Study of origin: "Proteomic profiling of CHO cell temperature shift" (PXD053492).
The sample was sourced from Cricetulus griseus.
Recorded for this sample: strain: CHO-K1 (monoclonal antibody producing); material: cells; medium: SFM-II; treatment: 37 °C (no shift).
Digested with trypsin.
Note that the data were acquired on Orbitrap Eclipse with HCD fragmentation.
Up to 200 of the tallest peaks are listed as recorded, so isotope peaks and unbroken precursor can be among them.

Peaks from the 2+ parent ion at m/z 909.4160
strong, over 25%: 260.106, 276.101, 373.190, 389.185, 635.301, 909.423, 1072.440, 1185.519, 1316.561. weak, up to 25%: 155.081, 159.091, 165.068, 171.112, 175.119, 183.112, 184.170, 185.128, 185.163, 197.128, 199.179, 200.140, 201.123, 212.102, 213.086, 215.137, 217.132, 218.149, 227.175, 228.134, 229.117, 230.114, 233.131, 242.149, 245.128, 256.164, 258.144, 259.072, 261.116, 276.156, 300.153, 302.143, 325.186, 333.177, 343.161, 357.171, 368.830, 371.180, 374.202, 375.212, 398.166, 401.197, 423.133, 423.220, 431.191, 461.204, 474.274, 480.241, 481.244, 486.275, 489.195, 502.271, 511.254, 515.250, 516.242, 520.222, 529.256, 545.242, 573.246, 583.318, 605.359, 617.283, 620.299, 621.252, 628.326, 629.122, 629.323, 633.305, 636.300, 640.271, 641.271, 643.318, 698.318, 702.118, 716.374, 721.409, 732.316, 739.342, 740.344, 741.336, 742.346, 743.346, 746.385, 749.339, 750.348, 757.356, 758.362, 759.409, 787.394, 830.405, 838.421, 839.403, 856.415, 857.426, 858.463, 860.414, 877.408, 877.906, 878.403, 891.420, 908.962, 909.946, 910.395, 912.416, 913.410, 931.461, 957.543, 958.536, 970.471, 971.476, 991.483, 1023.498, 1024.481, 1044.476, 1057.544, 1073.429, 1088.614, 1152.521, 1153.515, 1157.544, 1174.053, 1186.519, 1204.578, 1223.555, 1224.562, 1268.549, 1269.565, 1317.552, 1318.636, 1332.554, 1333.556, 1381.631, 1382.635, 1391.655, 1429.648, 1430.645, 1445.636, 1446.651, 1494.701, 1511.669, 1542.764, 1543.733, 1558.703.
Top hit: M(ox)QLIMLC(cam)YNPDFEK
Match probability: 0.90
Other possibilities: MQLIM(ox)LC(cam)YNPDFEK (0.10)
The peaks do not settle the modification site.
Modified residues: oxidation on M1 and carbamidomethylation on C7; Molecular formula: C80H124N18O24S3; Theoretical neutral mass: 1816.8198 Da; Mass error: -1.3 ppm; Matched intensity: 31%; Precursor neutral mass: 1816.817 Da
Fragment matches (first sequence): 276.156 (y2); 423.220 (y3); 635.301 (y5); 749.339 (y6); 912.416 (y7); 1072.440 (y8); 1185.519 (y9); 1316.561 (y10); 1429.648 (y11); 276.101 (b2); 389.185 (b3); 502.271 (b4); 633.305 (b5); 746.385 (b6); 258.144 (y2-H2O); 617.283 (y5-H2O); 732.316 (y6-NH3); 212.102 (b2-CH4SO); 259.072 (b2-NH3); 325.186 (b3-CH4SO); 371.180 (b3-H2O); 474.274 (a4); 486.275 (internal-QLIM); 489.195 (internal-PDFE); 636.300 (y5 isotope); 750.348 (y6 isotope); 1186.519 (y9 isotope); 1430.645 (y11 isotope)
Looks chimeric with: IDATQVEVNPFGETAEGQVVC(cam)FDAK/3 at m/z 908.76, with 218.149 (y2); 229.117 (b2); 300.153 (b3); 333.177 (y3); 480.241 (y4); 628.326 (b6); 640.271 (y5); 739.342 (y6)